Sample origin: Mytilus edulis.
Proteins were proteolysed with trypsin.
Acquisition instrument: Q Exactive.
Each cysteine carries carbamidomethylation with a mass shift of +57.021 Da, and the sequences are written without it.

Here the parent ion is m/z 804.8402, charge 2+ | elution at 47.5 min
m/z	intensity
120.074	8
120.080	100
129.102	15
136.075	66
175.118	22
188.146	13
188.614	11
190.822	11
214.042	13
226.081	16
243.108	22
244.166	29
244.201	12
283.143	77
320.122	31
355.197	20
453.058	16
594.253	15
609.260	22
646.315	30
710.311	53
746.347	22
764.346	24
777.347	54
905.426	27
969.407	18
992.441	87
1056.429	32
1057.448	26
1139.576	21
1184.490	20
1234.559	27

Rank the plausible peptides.
FYNQSQMTGEM[Oxidation]TR, almost certain, 99%

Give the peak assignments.
F immonium at 120.08, Y immonium at 136.08, y1 at 175.12, internal-NQ at 243.11, a2 at 283.14, y5 at 609.26, y6-CH4SO at 646.32, y6 at 710.31, y7-CH4SO at 777.35, y8 at 969.41, y9-CH4SO at 992.44, y9 at 1056.43, b9 at 1057.45, y10 at 1184.49

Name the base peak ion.
The peak at m/z 120.080 is assigned to F immonium, which represents the immonium ion of phenylalanine.

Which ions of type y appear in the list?
y1, y5, y6, y8, y9 and y10.

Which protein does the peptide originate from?
VPS13A_C (MEDL_35130, A0A8S3SSJ1), residues 2180 to 2192 (shared; other genes: 1).